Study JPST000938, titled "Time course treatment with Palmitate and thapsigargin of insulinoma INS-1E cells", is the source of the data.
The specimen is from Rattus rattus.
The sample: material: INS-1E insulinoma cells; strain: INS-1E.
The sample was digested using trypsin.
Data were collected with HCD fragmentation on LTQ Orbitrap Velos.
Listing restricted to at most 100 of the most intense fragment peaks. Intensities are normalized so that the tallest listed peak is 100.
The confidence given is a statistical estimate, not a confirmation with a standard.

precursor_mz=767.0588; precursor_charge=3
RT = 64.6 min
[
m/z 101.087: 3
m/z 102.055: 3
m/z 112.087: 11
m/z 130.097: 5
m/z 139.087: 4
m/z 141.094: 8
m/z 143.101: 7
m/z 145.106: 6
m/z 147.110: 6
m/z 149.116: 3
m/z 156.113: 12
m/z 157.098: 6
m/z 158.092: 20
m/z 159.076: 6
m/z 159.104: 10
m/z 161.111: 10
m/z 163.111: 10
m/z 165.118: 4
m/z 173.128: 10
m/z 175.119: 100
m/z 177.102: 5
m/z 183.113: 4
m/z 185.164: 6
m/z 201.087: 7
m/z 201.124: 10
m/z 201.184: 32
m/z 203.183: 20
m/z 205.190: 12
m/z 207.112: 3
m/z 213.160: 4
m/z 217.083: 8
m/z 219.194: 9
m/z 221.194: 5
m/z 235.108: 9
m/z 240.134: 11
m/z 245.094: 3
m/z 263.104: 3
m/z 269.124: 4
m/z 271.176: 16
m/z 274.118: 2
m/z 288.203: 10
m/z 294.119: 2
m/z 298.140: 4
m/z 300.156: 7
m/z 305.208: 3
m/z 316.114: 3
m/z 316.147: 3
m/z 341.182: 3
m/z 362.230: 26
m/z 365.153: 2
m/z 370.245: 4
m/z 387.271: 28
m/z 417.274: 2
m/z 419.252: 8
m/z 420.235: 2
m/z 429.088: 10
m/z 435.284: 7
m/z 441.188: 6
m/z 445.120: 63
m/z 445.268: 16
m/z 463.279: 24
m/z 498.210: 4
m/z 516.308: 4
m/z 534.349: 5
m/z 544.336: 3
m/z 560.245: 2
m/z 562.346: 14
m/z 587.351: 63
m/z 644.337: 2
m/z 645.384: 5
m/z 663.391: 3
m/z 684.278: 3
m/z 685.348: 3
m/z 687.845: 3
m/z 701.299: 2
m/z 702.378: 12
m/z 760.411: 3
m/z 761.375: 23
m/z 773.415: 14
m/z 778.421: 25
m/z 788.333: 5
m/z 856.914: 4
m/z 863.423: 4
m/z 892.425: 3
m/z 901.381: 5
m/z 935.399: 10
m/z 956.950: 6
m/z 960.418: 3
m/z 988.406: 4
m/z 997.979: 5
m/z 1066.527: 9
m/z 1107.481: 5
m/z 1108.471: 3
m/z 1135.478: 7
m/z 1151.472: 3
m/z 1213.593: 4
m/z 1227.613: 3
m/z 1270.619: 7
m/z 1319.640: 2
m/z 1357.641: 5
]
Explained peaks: 175.12 y(1), 288.20 y(2), 387.27 y(3), 516.31 y(4), 587.35 y(5), 702.38 y(6), 773.42 y(7), 644.34 y(12)(2+), 687.85 y(13)(2+), 761.38 y(14)(2+), 362.23 b(1), 463.28 b(2), 562.35 b(3), 663.39 b(4), 778.42 b(5), 856.91 b(14)(2+), 892.43 b(15)(2+), 956.95 b(16)(2+), 158.09 y(1)-17, 271.18 y(2)-17, 370.25 y(3)-17, 685.35 y(6)-17, 1066.53 y(10)-17, 1213.59 y(11)-17, 1270.62 y(12)-17, 1357.64 y(13)-17, 445.27 b(2)-18, 544.34 b(3)-18, 645.38 b(4)-18, 760.41 b(5)-18, 997.98 b(17)-17(2+), 435.28 a(2), 534.35 a(3), 173.13 TV-28 internal, 183.11 TV-18 internal, 185.16 VL-28 internal, 201.09 AE internal, 201.12 TV internal, 207.11 FS-28 internal, 213.16 VL internal, 217.08 TD internal, 235.11 FS internal, 245.09 FD(-18.01) internal, 263.10 DF internal, 298.14 VTD-18 internal, 300.16 AEV internal, 316.11 DAE internal, 316.15 VTD internal, 102.06 immonium E, 112.09 immonium R-17, 305.21 whole tag
Top candidate: (+304.21)-GTVTDFSGFD(-18.01)GRADAEVLR, 85%
Mods: an iTRAQ 8-plex tag on the N-terminus and dehydration on D10
Formula: C93[13C]7H155N28[15N]O33
Theoretical neutral mass: 2298.1547 Da
Precursor error: -0.1 ppm
Explained intensity: 61%
Measured neutral mass: 2298.155 Da